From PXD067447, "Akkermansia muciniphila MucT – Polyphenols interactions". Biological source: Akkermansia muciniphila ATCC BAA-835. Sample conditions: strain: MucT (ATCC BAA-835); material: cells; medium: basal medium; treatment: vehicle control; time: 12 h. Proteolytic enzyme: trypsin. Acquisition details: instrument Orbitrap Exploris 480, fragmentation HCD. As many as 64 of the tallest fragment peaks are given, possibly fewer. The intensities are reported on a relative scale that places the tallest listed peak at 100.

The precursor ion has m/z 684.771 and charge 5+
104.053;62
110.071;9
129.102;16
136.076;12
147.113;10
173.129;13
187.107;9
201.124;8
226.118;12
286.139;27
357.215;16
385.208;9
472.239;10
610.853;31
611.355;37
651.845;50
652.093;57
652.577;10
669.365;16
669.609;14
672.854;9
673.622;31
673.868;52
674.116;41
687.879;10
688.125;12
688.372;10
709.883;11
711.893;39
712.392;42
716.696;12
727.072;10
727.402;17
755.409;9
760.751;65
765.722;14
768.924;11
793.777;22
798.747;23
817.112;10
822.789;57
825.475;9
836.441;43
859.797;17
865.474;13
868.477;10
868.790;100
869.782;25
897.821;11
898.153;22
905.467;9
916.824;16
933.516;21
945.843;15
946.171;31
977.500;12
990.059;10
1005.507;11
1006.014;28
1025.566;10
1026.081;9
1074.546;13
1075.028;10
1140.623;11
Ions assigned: 147.113 y1+, 711.893 y12++, 825.475 y14++, 933.516 y16++, 990.059 y17++, 1025.566 y18++, 727.072 y19+++, 1140.623 y20++, 760.751 y20+++, 793.777 y21+++, 822.789 y22+++, 865.474 y23+++, 897.821 y24+++, 916.824 y25+++, 945.843 y26+++, 286.139 b3+, 385.208 b4+, 472.239 b5+, 129.102 y1-H2O+, 357.215 a4+, 136.076 immonium Y, 712.392 y12++ 13C, 727.402 y19+++ 13C, 898.153 y24+++ 13C, 946.171 y26+++ 13C
Possible sequences:
* LGDVSLSGPQSVTEALSEKVPGDRITAVFYRK (very high, 99%)
Modified residues: none; Intensity explained: 37%; Bonds covered: 17 of 31; Organism: Akkermansia muciniphila; Observed mass: 3418.819 Da; Residues the ladder does not order: L1-D3, S17-E18, K19-V20, P21-R31